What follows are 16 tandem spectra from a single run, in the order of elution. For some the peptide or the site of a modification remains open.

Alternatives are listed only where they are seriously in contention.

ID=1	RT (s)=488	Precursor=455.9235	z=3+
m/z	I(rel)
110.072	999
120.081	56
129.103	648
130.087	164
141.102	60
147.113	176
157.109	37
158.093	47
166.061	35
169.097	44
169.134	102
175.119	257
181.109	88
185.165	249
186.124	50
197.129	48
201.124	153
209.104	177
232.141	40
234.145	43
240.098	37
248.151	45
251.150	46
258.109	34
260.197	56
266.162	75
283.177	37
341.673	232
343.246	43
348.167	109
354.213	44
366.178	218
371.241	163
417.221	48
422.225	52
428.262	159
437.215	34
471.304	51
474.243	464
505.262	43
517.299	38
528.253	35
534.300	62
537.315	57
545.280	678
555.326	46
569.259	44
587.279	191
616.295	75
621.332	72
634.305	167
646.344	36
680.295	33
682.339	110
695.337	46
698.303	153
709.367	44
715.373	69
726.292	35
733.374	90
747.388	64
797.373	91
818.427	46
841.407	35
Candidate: HKPK[+57.0215]ATEEQLK
Match confidence: 70%
Also possible: none found
Measured neutral mass: 1364.749 Da
What each peak is: 110.072 [Imm-H], 129.103 [y1-H2O], 130.087 [y1-NH3], 147.113 [y1], 248.151 [b2-H2O], 260.197 [y2], 266.162 [b2], 354.213 [int PK[+57.0215]A], 517.299 [y4], 646.344 [y5], 747.388 [y6], 818.427 [y7]

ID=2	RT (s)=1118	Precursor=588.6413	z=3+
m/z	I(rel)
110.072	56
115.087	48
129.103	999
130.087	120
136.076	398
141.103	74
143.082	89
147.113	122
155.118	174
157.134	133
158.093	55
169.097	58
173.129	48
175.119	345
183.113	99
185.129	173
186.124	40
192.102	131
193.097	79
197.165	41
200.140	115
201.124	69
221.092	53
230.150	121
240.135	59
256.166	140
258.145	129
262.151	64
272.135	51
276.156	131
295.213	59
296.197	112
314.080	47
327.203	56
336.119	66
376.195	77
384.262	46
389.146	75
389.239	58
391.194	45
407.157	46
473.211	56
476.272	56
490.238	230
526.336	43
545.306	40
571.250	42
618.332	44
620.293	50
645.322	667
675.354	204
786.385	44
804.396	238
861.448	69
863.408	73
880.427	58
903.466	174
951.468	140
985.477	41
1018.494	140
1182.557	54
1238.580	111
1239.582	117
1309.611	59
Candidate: KALAAAGYDVEK[+57.0215]NNSR
Match confidence: 70%
Also possible: none found
Measured neutral mass: 1762.902 Da
What each peak is: 136.076 [Imm-Y], 158.093 [y1-NH3], 175.119 [y1], 183.113 [b2-NH3], 200.140 [b2], 256.166 [int ALA], 262.151 [y2], 295.213 [b3-H2O], 296.197 [b3-NH3], 327.203 [int ALAA], 336.119 [int GYD], 376.195 [y3], 384.262 [b4], 407.157 [int AGYD], 473.211 [y4-NH3], 490.238 [y4], 526.336 [b6], 675.354 [y5], 786.385 [y6-H2O], 804.396 [y6], 861.448 [b9], 903.466 [y7], 1018.494 [y8], 1238.580 [y10], 1239.582 [y10 13C], 1309.611 [y11]

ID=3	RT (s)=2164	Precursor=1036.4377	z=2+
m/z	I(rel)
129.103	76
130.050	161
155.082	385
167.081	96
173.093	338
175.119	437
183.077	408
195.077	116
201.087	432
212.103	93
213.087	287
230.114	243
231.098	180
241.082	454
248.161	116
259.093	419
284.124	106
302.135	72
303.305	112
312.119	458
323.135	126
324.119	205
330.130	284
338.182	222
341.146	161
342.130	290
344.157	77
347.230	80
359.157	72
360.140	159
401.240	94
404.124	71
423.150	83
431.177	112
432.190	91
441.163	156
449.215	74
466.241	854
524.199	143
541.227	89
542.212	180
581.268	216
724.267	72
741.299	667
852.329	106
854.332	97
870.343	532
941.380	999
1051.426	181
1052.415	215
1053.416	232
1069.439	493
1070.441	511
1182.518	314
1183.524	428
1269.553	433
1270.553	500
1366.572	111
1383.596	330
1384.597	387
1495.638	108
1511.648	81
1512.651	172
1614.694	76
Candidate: EAEETQNSLQAEC[+57.0215]DQYR picked at isotope +1
Match confidence: 50%
Also possible: EAEETQN[+0.9840]SLQAEC[+57.0215]DQYR - 30%; EAEETQ[+0.9840]NSLQAEC[+57.0215]DQYR - 10%
Protein: Ribosome-binding protein 1 (Rrbp1, Q99PL5); Measured neutral mass: 2070.861 Da (M+1 peak)
What each peak is under the best match: 173.093 [a2], 175.119 [y1], 183.077 [b2-H2O], 201.087 [b2], 212.103 [int TQ-H2O], 213.087 [int ET-H2O], 230.114 [int TQ], 231.098 [int ET], 241.082 [int EE-H2O], 259.093 [int EE], 302.135 [a3], 312.119 [b3-H2O], 330.130 [b3], 338.182 [y2], 341.146 [int ETQ-H2O], 342.130 [int EET-H2O], 344.157 [int TQN], 359.157 [int ETQ], 360.140 [int EET], 404.124 [int C[+57.0215]DQ], 431.177 [int AEET], 441.163 [b4-H2O], 449.215 [y3-NH3], 466.241 [y3], 542.212 [b5-H2O], 581.268 [y4], 724.267 [y5-NH3], 741.299 [y5], 852.329 [y6-H2O], 870.343 [y6], 941.380 [y7], 1051.426 [y8-H2O], 1052.415 [y8-NH3], 1053.416 [y8-NH3 13C], 1069.439 [y8], 1070.441 [y8 13C], 1182.518 [y9], 1183.524 [b11-H2O], 1269.553 [y10], 1270.553 [y10 13C], 1366.572 [y11-NH3], 1383.596 [y11], 1384.597 [y11 13C], 1511.648 [y12], 1512.651 [y12 13C]

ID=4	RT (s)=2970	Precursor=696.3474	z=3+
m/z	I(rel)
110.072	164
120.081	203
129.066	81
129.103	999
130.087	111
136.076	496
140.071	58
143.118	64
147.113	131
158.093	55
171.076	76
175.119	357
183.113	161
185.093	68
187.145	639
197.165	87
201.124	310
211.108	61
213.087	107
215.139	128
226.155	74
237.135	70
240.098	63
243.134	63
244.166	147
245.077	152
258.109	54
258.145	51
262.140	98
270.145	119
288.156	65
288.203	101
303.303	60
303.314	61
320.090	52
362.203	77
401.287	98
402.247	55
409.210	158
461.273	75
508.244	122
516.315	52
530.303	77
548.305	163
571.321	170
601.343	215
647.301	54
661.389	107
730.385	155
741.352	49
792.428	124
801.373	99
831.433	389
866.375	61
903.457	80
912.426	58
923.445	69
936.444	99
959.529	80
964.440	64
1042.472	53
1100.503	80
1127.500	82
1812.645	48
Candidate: TLEADRDYYKTEAQNLR picked at isotope +1
Match confidence: 99%
Also possible: none found
Modifications: none; Monoisotopic mass: 2085.0127 Da; Protein: Testis specific 10 (Tsga10, A0A668KLF4); Measured neutral mass: 2086.020 Da (M+1 peak)
What each peak is: 136.076 [Imm-Y], 158.093 [y1-NH3], 175.119 [y1], 187.145 [a2], 215.139 [b2], 288.203 [y2], 402.247 [y3], 530.303 [y4], 601.343 [y5], 730.385 [y6], 801.373 [b7], 831.433 [y7], 936.444 [y15^2], 959.529 [y8], 964.440 [b8], 1127.500 [b9]

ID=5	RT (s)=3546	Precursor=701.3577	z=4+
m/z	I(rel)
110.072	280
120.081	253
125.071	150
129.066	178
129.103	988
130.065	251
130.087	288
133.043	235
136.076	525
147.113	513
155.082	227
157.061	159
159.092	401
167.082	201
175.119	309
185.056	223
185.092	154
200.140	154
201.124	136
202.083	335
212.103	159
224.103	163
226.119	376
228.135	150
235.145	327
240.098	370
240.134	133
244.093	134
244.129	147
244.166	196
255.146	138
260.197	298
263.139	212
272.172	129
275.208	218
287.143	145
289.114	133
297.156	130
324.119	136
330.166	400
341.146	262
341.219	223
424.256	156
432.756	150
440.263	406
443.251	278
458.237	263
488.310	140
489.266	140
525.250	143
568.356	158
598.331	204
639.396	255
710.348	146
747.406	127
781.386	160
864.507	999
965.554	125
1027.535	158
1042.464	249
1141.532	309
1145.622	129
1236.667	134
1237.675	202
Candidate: VTEIVTDC[+57.0215]RLSGETDSSSVSIFTGIK picked at isotope +1
Match confidence: 90%
Also possible: none found
Modifications: carbamidomethylation on C8; Monoisotopic mass: 2800.3801 Da; Protein: Alpha-catulin (Ctnnal1, O88327); Measured neutral mass: 2801.402 Da (M+1 peak)
What each peak is: 120.081 [Imm-F], 129.103 [y1-H2O], 130.087 [y1-NH3], 133.043 [Imm-C(cam)], 147.113 [y1], 201.124 [b2], 260.197 [y2], 330.166 [b3], 443.251 [b4], 781.386 [b14^2]

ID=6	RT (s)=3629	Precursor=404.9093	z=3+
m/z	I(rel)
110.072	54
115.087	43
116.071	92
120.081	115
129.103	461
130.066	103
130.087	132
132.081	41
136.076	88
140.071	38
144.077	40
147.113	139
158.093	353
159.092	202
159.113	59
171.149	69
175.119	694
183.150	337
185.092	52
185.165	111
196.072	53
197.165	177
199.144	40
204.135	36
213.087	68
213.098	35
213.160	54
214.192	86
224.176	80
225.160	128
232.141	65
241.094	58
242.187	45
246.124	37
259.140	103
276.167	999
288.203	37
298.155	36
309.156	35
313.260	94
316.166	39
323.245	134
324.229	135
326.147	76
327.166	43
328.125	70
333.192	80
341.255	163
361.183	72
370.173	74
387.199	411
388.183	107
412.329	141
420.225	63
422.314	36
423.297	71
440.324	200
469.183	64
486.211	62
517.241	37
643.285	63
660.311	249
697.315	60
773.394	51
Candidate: KIVVLGS[-18.0106]NSWK
Match confidence: 85%
Also possible: none found
Modifications: dehydration on S7; Monoisotopic mass: 1211.7026 Da; Protein: SEC14-like 3 (S. cerevisiae) (Sec14l3, Q5SQ27); Measured neutral mass: 1211.706 Da
What each peak is: 129.103 [y1-H2O], 130.087 [y1-NH3], 147.113 [y1], 159.092 [Imm-W], 214.192 [a2], 224.176 [b2-H2O], 225.160 [b2-NH3], 241.094 [int GS[-18.0106]N], 242.187 [b2], 313.260 [a3], 316.166 [y2-NH3], 323.245 [b3-H2O], 324.229 [b3-NH3], 328.125 [int GS[-18.0106]NS], 333.192 [y2], 341.255 [b3], 387.199 [y7^2], 412.329 [a4], 420.225 [y3], 422.314 [b4-H2O], 423.297 [b4-NH3], 440.324 [b4], 517.241 [y4-NH3], 643.285 [y6-NH3], 660.311 [y6], 773.394 [y7]

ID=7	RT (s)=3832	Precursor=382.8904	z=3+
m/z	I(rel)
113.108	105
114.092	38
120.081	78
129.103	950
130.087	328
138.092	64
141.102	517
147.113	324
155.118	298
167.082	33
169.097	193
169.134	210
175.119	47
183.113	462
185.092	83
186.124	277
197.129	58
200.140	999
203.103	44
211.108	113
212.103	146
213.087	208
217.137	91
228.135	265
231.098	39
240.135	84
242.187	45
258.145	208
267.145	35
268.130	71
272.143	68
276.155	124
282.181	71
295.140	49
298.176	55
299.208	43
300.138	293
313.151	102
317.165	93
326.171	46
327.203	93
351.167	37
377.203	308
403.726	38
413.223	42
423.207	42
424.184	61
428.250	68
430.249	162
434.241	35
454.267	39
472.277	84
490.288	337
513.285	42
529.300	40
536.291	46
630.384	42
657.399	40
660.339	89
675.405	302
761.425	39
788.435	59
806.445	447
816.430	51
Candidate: INIMK[+57.0215]LTEK
Match confidence: 75%
Also possible: none found
Measured neutral mass: 1145.649 Da
What each peak is: 129.103 [y1-H2O], 130.087 [y1-NH3], 147.113 [y1], 200.140 [a2], 203.103 [int TE-CO], 211.108 [b2-NH3], 213.087 [int TE-H2O], 228.135 [b2], 231.098 [int TE], 258.145 [y2-H2O], 276.155 [y2], 299.208 [int K[+57.0215]L], 317.165 [int MK[+57.0215]], 377.203 [y3], 403.726 [y6^2], 430.249 [int IMK[+57.0215]], 472.277 [y4-H2O], 490.288 [y4], 529.300 [int K[+57.0215]LTE], 657.399 [y5-H2O], 675.405 [y5], 788.435 [y6-H2O], 806.445 [y6]

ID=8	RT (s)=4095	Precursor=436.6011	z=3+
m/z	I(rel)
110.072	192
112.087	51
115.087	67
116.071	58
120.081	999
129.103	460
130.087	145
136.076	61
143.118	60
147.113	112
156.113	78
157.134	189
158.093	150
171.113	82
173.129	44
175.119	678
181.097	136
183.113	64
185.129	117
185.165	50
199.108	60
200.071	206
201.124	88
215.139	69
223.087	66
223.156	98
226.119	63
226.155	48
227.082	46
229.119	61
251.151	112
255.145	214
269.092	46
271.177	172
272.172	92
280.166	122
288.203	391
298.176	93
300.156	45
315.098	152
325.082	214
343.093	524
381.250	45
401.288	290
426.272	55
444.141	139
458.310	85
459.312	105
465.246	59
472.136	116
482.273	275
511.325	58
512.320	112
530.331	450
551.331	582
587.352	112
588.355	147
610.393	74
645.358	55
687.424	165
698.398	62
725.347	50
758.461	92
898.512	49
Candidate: ALKPTVFPT[-18.0106]VPR
Match confidence: 85%
Also possible: none found
Modifications: dehydration on T9; Monoisotopic mass: 1306.7761 Da; Protein: Long-chain-fatty-acid--CoA ligase 5 (Acsl5, Q8JZR0); Measured neutral mass: 1306.781 Da
What each peak is: 112.087 [Imm-R-NH3], 120.081 [Imm-F], 157.134 [a2], 158.093 [y1-NH3], 175.119 [y1], 185.129 [b2], 255.145 [y2-NH3], 272.172 [y2], 280.166 [int PT[-18.0106]V], 298.176 [int PTV], 426.272 [int KPTV], 511.325 [b5], 551.331 [y5], 610.393 [b6], 698.398 [y6], 898.512 [y8]

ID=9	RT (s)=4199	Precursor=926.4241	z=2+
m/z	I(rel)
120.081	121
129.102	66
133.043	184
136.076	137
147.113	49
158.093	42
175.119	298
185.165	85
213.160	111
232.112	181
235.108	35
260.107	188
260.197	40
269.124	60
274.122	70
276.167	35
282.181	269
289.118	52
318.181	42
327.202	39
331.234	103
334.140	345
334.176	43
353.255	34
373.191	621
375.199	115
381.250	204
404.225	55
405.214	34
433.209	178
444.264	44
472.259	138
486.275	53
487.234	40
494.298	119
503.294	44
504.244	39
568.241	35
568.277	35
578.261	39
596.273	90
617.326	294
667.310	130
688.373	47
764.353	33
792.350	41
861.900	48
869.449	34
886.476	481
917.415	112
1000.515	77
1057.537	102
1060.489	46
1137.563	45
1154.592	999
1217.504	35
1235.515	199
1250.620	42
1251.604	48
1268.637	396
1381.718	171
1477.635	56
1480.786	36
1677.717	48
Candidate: no confident match
Measured neutral mass: 1850.834 Da

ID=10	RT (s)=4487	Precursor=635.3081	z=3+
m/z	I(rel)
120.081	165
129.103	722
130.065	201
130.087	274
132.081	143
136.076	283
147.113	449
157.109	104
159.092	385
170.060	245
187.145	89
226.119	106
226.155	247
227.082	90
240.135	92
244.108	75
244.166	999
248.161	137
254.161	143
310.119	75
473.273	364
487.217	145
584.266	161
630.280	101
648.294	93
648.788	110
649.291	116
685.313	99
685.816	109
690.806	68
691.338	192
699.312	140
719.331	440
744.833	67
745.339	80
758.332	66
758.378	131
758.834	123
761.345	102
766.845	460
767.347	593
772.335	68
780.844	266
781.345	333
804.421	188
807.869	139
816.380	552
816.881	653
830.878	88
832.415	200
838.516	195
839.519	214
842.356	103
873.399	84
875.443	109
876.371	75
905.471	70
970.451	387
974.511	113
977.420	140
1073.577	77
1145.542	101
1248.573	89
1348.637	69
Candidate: KNAIPSDSEADSDTEVPK picked at isotope +1
Match confidence: 60%
Also possible: none found
Measured neutral mass: 1902.902 Da (M+1 peak)
What each peak is: 129.103 [y1-H2O], 130.087 [y1-NH3], 147.113 [y1], 226.119 [b2-NH3], 226.155 [y2-H2O], 244.166 [y2], 772.335 [b15-NH3^2], 780.844 [b15^2], 781.345 [b15^2 13C], 830.878 [y16^2], 873.399 [y8-NH3]

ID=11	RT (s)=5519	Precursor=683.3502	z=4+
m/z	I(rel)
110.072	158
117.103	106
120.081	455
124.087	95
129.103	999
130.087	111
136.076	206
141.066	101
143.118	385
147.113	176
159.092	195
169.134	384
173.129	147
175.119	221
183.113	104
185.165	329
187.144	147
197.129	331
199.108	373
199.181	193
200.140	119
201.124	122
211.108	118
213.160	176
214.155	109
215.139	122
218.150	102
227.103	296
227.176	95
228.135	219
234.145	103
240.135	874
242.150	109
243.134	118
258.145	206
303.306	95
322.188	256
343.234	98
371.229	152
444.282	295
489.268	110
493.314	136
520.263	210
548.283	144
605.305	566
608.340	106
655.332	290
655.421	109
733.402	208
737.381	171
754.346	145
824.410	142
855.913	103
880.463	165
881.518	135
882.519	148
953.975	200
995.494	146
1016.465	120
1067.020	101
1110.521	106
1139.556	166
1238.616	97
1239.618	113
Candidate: GTVIVQPEPVLN[+0.9840]EDKDDFKGPEFR
Match confidence: 85%
Also possible: none found
Modifications: deamidation on N12; Monoisotopic mass: 2729.3548 Da; Protein: Transcriptional regulator ATRX (Atrx, Q61687); Measured neutral mass: 2729.372 Da
What each peak is: 120.081 [Imm-F], 141.066 [b2-H2O], 175.119 [y1], 240.135 [b3-H2O], 258.145 [b3], 322.188 [y2], 343.234 [a4], 371.229 [b4], 548.283 [y4], 605.305 [y5], 733.402 [y6], 855.913 [y14^2], 880.463 [y7], 995.494 [y8], 1067.020 [y18^2], 1110.521 [y9], 1238.616 [y10], 1239.618 [y10 13C]

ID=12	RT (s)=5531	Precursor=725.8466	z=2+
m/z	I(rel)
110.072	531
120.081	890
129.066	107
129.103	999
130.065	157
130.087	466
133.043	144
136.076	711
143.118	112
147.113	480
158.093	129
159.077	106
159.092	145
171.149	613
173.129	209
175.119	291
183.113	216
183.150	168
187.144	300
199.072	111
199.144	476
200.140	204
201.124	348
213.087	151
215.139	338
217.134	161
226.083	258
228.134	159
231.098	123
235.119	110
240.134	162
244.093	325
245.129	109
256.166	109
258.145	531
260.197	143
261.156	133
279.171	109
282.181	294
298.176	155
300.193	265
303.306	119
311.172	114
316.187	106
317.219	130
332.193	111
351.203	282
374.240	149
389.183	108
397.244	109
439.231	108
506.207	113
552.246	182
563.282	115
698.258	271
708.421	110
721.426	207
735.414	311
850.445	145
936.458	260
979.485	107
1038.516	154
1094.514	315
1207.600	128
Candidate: ENIDEDFRDGLK
Match confidence: 99%
Also possible: none found
Modifications: none; Monoisotopic mass: 1449.6736 Da; Protein: Alpha-actinin-4 (Actn4, P57780); Measured neutral mass: 1449.679 Da; Termini: one end was not made by the enzyme
What each peak is: 120.081 [Imm-F], 129.103 [y1-H2O], 130.087 [y1-NH3], 147.113 [y1], 226.083 [b2-H2O], 244.093 [b2], 260.197 [y2], 300.193 [y3-NH3], 317.219 [y3], 698.258 [b6-H2O], 735.414 [y6], 850.445 [y7], 979.485 [y8], 1094.514 [y9], 1207.600 [y10]

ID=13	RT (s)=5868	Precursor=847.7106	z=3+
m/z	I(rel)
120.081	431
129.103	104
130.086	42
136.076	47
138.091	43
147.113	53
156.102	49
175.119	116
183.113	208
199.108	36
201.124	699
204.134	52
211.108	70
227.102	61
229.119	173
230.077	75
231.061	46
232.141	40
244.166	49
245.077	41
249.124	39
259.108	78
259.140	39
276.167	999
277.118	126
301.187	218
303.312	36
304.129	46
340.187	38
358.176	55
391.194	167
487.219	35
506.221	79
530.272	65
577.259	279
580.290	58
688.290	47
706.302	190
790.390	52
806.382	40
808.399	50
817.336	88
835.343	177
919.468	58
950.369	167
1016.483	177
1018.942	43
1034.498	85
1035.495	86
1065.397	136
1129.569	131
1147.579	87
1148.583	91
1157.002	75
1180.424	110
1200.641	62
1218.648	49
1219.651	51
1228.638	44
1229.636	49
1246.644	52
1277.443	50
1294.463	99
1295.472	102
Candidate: EVFEFRPELVNDDDEEADDTR picked at isotope +1
Match confidence: 85%
Also possible: none found
Modifications: none; Monoisotopic mass: 2539.0987 Da; Protein: Zinc finger CCCH domain-containing protein 15 (Zc3h15, Q3TIV5); Measured neutral mass: 2540.110 Da (M+1 peak)
What each peak is: 120.081 [Imm-F], 175.119 [y1], 199.108 [int PE-CO], 201.124 [a2], 211.108 [b2-H2O], 227.102 [int PE], 229.119 [b2], 230.077 [int ND], 231.061 [int DD], 245.077 [int DE], 249.124 [int FE-CO], 259.108 [int FE-H2O], 259.140 [y2-NH3], 276.167 [y2], 277.118 [int FE], 340.187 [int PEL], 358.176 [b3-H2O], 391.194 [y3], 487.219 [b4-H2O], 506.221 [y4], 530.272 [int EFRP], 577.259 [y5], 580.290 [int FEFR], 688.290 [y6-H2O], 706.302 [y6], 790.390 [b6-H2O], 808.399 [b6], 817.336 [y7-H2O], 835.343 [y7], 950.369 [y8], 1016.483 [b8-H2O], 1034.498 [b8], 1035.495 [b8 13C], 1065.397 [y9], 1129.569 [b9-H2O], 1147.579 [b9], 1148.583 [b9 13C], 1180.424 [y10], 1218.648 [a10], 1219.651 [a10 13C], 1228.638 [b10-H2O], 1229.636 [b10-H2O 13C], 1246.644 [b10], 1277.443 [y11-NH3], 1294.463 [y11], 1295.472 [y11 13C]

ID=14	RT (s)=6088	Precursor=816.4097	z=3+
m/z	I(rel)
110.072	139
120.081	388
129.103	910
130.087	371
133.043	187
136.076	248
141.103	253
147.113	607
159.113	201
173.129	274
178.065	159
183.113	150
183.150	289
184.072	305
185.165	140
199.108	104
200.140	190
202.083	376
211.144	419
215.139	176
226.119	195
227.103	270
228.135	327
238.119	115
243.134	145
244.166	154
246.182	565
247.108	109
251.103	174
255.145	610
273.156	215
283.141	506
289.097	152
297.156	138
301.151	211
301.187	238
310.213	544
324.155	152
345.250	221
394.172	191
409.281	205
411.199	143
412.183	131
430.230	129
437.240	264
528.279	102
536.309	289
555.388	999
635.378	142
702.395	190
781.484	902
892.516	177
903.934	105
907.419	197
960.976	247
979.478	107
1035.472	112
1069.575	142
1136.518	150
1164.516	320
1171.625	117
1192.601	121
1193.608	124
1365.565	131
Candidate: GGSVQVLEDQELTC[+57.0215]QPEPLVVK + a sodium ion in place of a proton (+21.982 Da) (site open)
Match confidence: 90%
Also possible: none found
Measured neutral mass: 2446.207 Da
What each peak is: 129.103 [y1-H2O], 130.087 [y1-NH3], 133.043 [Imm-C(cam)], 147.113 [y1], 173.129 [y3^2], 183.150 [int PL-CO], 184.072 [b3-H2O], 199.108 [int PE-CO], 200.140 [int VQ-CO], 202.083 [b3], 211.144 [int PL], 215.139 [int LT], 226.119 [int QP], 227.103 [int PE], 228.135 [int VQ], 243.134 [int EL], 246.182 [y2], 273.156 [a4], 283.141 [b4-H2O], 289.097 [int C[+57.0215]Q], 301.151 [b4], 310.213 [int PLV], 324.155 [int PEP], 345.250 [y3], 409.281 [int PLVV], 411.199 [b5-H2O], 412.183 [b5-NH3], 437.240 [int PEPL], 528.279 [b6], 536.309 [int PEPLV], 555.388 [y5], 635.378 [int PEPLVV], 781.484 [y7], 892.516 [y8-NH3], 903.934 [y15^2], 907.419 [b9], 1035.472 [b10], 1069.575 [y9], 1136.518 [a11], 1164.516 [b11]

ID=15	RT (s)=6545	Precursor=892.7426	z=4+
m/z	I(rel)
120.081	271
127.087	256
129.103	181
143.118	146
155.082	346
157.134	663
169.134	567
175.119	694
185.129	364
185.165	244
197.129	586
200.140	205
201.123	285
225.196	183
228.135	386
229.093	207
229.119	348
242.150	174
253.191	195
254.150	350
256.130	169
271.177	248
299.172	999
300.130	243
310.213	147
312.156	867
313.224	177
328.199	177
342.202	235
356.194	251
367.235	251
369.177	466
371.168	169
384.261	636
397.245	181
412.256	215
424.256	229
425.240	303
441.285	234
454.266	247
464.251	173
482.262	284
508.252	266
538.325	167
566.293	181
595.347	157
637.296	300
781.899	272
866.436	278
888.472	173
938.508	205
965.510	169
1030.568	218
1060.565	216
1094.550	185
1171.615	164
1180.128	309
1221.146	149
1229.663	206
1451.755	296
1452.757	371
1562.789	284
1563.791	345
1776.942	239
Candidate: no reliable match
Measured neutral mass: 3566.941 Da

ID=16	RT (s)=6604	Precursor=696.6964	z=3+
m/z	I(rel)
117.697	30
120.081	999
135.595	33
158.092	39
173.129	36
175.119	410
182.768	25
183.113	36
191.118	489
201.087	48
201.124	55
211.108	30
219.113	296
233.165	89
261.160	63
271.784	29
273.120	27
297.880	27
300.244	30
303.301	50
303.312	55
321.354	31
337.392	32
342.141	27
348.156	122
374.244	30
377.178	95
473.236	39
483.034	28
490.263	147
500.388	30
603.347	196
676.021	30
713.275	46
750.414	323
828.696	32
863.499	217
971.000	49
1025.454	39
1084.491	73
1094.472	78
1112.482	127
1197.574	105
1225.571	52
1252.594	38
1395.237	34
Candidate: FAEVEDVVNSILFLLSDR + a sodium ion in place of a proton (+21.982 Da) (site open)
Match confidence: 90%
Also possible: none found
Protein: Carbonyl reductase [NADPH] 2 (Cbr2, P08074); Measured neutral mass: 2087.067 Da
What each peak is: 120.081 [Imm-F], 158.092 [y1-NH3], 173.129 [int SI-CO], 175.119 [y1], 183.113 [int SI-H2O], 191.118 [a2], 201.087 [int AE], 201.124 [int SI], 219.113 [b2], 233.165 [int LF-CO], 261.160 [int LF], 273.120 [y2-NH3], 348.156 [b3], 374.244 [int ILF], 377.178 [y3], 473.236 [y4-NH3], 490.263 [y4], 603.347 [y5], 713.275 [b6], 750.414 [y6], 863.499 [y7], 971.000 [y17^2], 1025.454 [b9], 1084.491 [a10], 1094.472 [b10-H2O], 1112.482 [b10], 1197.574 [a11], 1225.571 [b11]

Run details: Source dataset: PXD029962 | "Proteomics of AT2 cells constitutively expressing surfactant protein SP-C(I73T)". Sample from Mus musculus. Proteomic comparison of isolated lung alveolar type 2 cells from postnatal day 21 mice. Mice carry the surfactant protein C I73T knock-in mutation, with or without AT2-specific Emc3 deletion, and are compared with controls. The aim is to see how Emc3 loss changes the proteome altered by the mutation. Conditions of this sample: strain: C57BL/6J; material: isolated lung alveolar type 2 cells; genotype: Sftpc I73T knock-in with Emc3 deletion in AT2 cells (I73T/CreERT;Emc3 flox/flox). Proteins were cut into peptides with trypsin. Measured on Q Exactive HF (HCD).